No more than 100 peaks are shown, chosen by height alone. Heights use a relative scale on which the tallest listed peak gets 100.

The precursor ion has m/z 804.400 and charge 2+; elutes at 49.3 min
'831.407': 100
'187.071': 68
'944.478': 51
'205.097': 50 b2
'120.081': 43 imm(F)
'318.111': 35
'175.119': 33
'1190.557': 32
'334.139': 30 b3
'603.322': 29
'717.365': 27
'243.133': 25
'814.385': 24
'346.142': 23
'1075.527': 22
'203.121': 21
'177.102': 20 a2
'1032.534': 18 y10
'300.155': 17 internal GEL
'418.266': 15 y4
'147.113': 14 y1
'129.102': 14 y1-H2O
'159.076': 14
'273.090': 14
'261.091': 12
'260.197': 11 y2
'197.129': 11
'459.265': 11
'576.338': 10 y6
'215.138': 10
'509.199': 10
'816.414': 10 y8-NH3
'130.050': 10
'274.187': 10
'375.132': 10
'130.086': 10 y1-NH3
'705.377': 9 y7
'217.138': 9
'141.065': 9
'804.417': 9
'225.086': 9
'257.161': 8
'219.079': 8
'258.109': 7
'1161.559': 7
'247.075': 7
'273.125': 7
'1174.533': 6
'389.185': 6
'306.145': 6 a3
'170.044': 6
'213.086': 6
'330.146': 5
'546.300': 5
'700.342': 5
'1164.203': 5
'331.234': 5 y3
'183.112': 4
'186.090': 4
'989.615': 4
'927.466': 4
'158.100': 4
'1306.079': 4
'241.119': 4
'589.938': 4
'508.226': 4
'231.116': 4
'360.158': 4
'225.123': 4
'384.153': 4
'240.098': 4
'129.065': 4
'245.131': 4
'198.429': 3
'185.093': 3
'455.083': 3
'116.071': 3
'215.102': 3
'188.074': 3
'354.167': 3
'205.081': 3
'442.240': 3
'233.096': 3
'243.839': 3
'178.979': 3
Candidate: FGELEAQQESASALK
Confidence: secure
Mods: none
Theoretical neutral mass: 1606.7839 Da
Share of listed intensity explained: 25%
Backbone bonds with an ion: 9 of 14
Protein match: Polyhydroxyalkanoic acid synthase, PhaR subunit (phaR, A0A0B6AHX9)
Protein positions: 99-113
Organism: Priestia megaterium
Neutral mass: 1606.785 Da
Likely co-fragmented peptide: GEMVDMINNGSGQVR, charge 2, m/z 803.87; its peaks: y1 175.119, b2 187.071, y2 274.187, b3 318.111, y4 459.265, y5 546.300, y6 603.322, y7 717.365, y8 831.407, y10 1075.527, y11 1190.557

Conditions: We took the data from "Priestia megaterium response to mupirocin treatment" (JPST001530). The origin of the sample is Priestia megaterium NBRC 15308 = ATCC 14581. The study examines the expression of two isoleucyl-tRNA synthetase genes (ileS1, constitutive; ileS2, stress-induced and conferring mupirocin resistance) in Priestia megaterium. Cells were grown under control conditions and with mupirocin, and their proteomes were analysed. Experimental condition: strain: NBRC 15308 (ATCC 14581). The peptides result from digestion with trypsin. Data were collected on Q Exactive.